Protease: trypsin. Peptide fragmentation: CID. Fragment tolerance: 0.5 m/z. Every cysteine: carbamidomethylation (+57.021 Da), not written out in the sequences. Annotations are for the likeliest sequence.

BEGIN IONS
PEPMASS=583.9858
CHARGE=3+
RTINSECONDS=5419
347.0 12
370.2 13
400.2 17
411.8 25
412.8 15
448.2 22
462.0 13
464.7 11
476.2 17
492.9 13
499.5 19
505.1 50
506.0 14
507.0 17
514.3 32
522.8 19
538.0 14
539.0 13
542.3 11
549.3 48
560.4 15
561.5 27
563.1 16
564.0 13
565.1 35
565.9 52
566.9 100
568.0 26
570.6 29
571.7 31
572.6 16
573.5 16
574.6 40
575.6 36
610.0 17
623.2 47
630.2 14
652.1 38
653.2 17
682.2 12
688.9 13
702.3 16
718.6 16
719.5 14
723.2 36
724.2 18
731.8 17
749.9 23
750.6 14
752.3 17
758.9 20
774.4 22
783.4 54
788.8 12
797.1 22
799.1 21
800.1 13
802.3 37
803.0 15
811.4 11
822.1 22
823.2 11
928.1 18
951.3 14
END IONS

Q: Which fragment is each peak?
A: 347.0 [y3], 411.8 [b8 2+], 448.2 [y4], 464.7 [y8 2+], 476.2 [b9 2+], 505.1 [y5], 506.0 [y5 iso1], 514.3 [y9 2+], 570.6 [y10 2+], 610.0 [b6], 623.2 [b11 2+], 652.1 [y6], 653.2 [y6 iso1], 702.3 [b13 2+], 718.6 [y13 2+], 723.2 [b7], 724.2 [b7 iso1], 758.9 [b14 2+], 783.4 [y14 2+], 799.1 [y7], 800.1 [y7 iso1], 802.3 [b15 2+], 822.1 [b8], 823.2 [b8 iso1], 951.3 [b9]

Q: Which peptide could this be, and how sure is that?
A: AIEPQALVEFFGTLSK (0.99)

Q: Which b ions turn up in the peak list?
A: b6, b7, b8, b9, b11, b13, b14 and b15.